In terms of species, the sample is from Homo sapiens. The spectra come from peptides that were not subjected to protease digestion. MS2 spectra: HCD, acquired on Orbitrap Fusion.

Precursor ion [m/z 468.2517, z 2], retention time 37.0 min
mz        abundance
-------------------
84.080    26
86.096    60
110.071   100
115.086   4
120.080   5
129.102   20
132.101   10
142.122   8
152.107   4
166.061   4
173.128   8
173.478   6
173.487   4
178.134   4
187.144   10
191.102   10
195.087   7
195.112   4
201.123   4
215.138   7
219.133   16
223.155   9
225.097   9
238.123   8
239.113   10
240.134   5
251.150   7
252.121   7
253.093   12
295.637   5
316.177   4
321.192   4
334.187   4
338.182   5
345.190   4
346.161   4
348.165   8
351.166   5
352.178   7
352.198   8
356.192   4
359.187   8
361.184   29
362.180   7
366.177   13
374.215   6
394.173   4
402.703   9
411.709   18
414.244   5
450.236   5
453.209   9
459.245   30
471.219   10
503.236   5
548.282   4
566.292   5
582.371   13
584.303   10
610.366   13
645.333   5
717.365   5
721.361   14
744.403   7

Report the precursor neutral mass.
Mass (neutral) 934.489 Da, computed as (m/z − 1.00728) × 2.

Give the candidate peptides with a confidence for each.
LTHIDHSL
Reliability: 99%

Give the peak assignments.
86.096 [immonium L/I], 110.071 [immonium H], 132.101 [y1], 187.144 [a2], 201.123 [y2-18], 215.138 [b2], 219.133 [y2], 223.155 [HI-28 internal], 225.097 [HS internal], 239.113 [TH internal], 251.150 [HI internal], 253.093 [DH internal], 334.187 [b3-18], 338.182 [y3-18], 352.178 [y6-18^2], 352.198 [b3], 356.192 [y3], 359.187 [b6^2], 361.184 [y6^2], 366.177 [HID internal], 402.703 [b7^2], 411.709 [y7^2], 453.209 [y4-18], 459.245 [p-18^2], 471.219 [y4], 503.236 [HIDH internal], 566.292 [y5-18], 584.303 [y5], 717.365 [b6], 721.361 [y6]

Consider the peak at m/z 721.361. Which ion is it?
What appears at m/z 721.361 is y6, namely the last 6 residues (HIDHSL), charge 1+.

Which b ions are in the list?
b2, b3, b6 and b7.